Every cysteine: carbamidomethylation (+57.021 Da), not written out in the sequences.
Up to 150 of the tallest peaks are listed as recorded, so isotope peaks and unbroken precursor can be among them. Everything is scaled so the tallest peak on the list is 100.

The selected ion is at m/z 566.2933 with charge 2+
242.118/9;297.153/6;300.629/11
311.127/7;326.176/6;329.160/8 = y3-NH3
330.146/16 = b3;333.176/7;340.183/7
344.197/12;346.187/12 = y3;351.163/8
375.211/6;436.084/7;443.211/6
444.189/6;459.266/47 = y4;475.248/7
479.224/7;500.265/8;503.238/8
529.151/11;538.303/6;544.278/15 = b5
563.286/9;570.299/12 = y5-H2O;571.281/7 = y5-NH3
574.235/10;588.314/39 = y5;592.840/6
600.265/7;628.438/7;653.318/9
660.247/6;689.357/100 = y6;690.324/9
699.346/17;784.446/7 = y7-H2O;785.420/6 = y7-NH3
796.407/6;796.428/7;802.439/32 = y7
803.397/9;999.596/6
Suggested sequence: (-17.03)-QAFLTELGNR
Chance of being right: 0.99
Modifications: cyclisation to pyroglutamate on the N-terminus
Chemical formula: C50H78N14O16
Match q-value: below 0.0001
Precursor neutral mass: 1130.572 Da

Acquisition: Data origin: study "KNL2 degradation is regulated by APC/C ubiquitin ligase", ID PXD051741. organism=Arabidopsis thaliana. The digesting enzyme was trypsin. Run on maXis.